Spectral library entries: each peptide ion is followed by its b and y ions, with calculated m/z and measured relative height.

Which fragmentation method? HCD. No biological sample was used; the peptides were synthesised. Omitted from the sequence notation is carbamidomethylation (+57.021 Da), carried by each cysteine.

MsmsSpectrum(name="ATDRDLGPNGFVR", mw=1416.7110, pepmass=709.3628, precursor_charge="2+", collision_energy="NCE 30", mz=np.array([173.09, 175.12, 274.19, 444.22, 478.28, 559.25, 565.81, 623.32, 672.33, 689.37, 729.35, 746.39, 859.48, 940.45, 974.51, 997.47, 1144.54, 1243.61]), intensity=np.array([3, 65, 6, 10, 5, 44, 100, 17, 19, 24, 16, 58, 51, 5, 38, 16, 13, 15]), assignment=["b2", "y1", "y2", "b4", "y4", "b5", "y10^2", "y11^2", "b6", "y6", "b7", "y7", "y8", "b9", "y9", "b10", "b11", "b12"])

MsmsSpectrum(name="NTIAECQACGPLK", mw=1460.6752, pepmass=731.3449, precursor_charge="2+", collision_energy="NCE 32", mz=np.array([147.11, 216.10, 260.20, 329.18, 357.25, 400.22, 414.27, 467.22, 529.26, 574.30, 623.80, 645.34, 773.40, 933.43, 1062.47, 1133.51, 1246.59]), intensity=np.array([10, 48, 3, 21, 9, 5, 30, 5, 2, 25, 3, 24, 10, 40, 42, 100, 25]), assignment=["y1", "b2", "y2", "b3", "y3", "b4", "y4", "y8^2", "b5", "y5", "y11^2", "y6", "y7", "y8", "y9", "y10", "y11"])

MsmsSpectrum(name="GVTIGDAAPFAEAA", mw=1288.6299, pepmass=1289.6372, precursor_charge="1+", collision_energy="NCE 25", mz=np.array([361.17, 543.28, 605.29, 614.31, 676.33, 685.35, 747.37, 782.40, 919.42, 929.47, 1000.51, 1032.50, 1129.55, 1133.55, 1200.59]), intensity=np.array([2, 1, 100, 4, 17, 19, 2, 1, 4, 5, 7, 2, 9, 2, 7]), assignment=["y4", "b6", "y6", "b7", "y7", "b8", "y8", "b9", "y10", "b10", "b11", "y11", "b12", "y12", "b13"])

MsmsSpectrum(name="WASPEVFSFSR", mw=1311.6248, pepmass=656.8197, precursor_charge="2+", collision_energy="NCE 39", mz=np.array([175.12, 258.12, 262.15, 345.16, 409.22, 484.75, 496.25, 643.32, 742.39, 871.43, 968.48, 1055.52, 1126.55]), intensity=np.array([24, 41, 7, 20, 8, 8, 28, 68, 76, 49, 100, 67, 42]), assignment=["y1", "b2", "y2", "b3", "y3", "y8^2", "y4", "y5", "y6", "y7", "y8", "y9", "y10"])

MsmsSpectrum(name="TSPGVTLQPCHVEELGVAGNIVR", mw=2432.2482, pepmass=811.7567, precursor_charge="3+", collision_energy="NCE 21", mz=np.array([558.34, 629.37, 768.36, 784.42, 785.46, 824.90, 825.43, 853.41, 889.45, 902.95, 938.47, 946.00, 996.52, 1074.57, 1123.09]), intensity=np.array([50, 38, 25, 25, 50, 25, 100, 25, 38, 38, 25, 25, 88, 25, 75]), assignment=["y5", "y6", "b14^2", "b8", "y8", "b15^2", "y15^2", "b16^2", "y16^2", "b17^2", "b18^2", "y17^2", "y18^2", "y20^2", "y21^2"])

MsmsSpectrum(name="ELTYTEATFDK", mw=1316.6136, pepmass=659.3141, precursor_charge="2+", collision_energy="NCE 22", mz=np.array([147.11, 243.13, 262.14, 344.18, 406.20, 409.21, 487.73, 507.24, 510.26, 538.25, 581.29, 594.79, 608.29, 710.34, 737.34, 811.38, 974.45, 1075.49]), intensity=np.array([5, 35, 10, 16, 1, 12, 13, 2, 18, 25, 28, 3, 3, 42, 1, 100, 49, 72]), assignment=["y1", "b2", "y2", "b3", "y7^2", "y3", "y8^2", "b4", "y4", "y9^2", "y5", "y10^2", "b5", "y6", "b6", "y7", "y8", "y9"])

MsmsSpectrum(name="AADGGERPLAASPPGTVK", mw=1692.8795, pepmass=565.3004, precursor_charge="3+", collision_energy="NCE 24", mz=np.array([143.08, 258.11, 299.68, 315.13, 343.20, 434.22, 469.74, 501.30, 505.26, 548.77, 597.35, 598.36, 657.30, 661.88, 685.39, 690.39, 718.90, 756.43, 776.41, 811.93, 827.46, 867.43, 938.47, 1009.51, 1096.54]), intensity=np.array([21, 6, 6, 1, 3, 3, 5, 3, 3, 2, 2, 14, 1, 3, 8, 9, 31, 5, 100, 9, 2, 3, 2, 2, 1]), assignment=["b2", "b3", "y6^2", "b4", "y7^2", "b9^2", "b10^2", "y5", "b11^2", "b12^2", "y12^2", "y6", "b7", "y13^2", "y7", "y14^2", "y15^2", "y8", "y16^2", "y17^2", "y9", "b9", "b10", "b11", "b12"])

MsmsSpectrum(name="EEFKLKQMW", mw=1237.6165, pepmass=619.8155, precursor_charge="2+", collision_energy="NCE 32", mz=np.array([205.10, 259.09, 336.14, 452.25, 490.77, 592.29, 647.34, 705.38, 833.47, 980.54]), intensity=np.array([100, 17, 14, 6, 6, 12, 6, 10, 9, 7]), assignment=["y1", "b2", "y2", "b7^2", "y7^2", "y4", "b5", "y5", "y6", "y7"])

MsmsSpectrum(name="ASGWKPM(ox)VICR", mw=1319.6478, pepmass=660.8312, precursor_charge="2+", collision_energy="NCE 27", mz=np.array([159.08, 175.12, 335.15, 396.20, 402.18, 448.23, 460.25, 530.27, 547.30, 553.29, 581.80, 625.31, 694.34, 774.36, 791.39, 919.49, 986.51, 1146.54]), intensity=np.array([2, 7, 4, 2, 24, 4, 21, 6, 2, 5, 17, 9, 1, 2, 100, 14, 2, 1]), assignment=["b2", "y1", "y2", "y6^2", "b4", "y3", "y7^2", "b5", "y4", "y8^2", "y9^2", "y10^2", "y5", "b7", "y6", "y7", "b9", "b10"])

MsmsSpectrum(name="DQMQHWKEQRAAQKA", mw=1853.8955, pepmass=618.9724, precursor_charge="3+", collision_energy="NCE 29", mz=np.array([218.15, 244.09, 386.72, 608.33, 676.86, 740.89, 806.41, 819.38]), intensity=np.array([29, 86, 29, 29, 43, 29, 100, 86]), assignment=["y2", "b2", "y7^2", "y10^2", "y11^2", "y12^2", "y13^2", "b13^2"])

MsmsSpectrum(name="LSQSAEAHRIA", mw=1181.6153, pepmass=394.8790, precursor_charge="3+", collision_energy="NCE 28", mz=np.array([201.12, 203.14, 248.65, 284.17, 348.69, 359.24, 384.21, 427.73, 490.75, 491.76, 496.30, 535.27, 567.34, 696.38, 767.42, 854.45]), intensity=np.array([20, 4, 7, 11, 9, 23, 20, 56, 8, 16, 37, 100, 43, 37, 33, 75]), assignment=["b2", "y2", "y4^2", "y5^2", "y6^2", "y3", "y7^2", "y8^2", "b9^2", "y9^2", "y4", "y10^2", "y5", "y6", "y7", "y8"])

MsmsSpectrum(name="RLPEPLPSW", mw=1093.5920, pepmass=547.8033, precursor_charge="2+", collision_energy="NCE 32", mz=np.array([205.10, 270.19, 292.13, 297.17, 389.18, 496.29, 593.34, 706.42, 890.51]), intensity=np.array([14, 4, 24, 3, 49, 27, 7, 100, 18]), assignment=["y1", "b2", "y2", "b5^2", "y3", "b4", "b5", "b6", "b8"])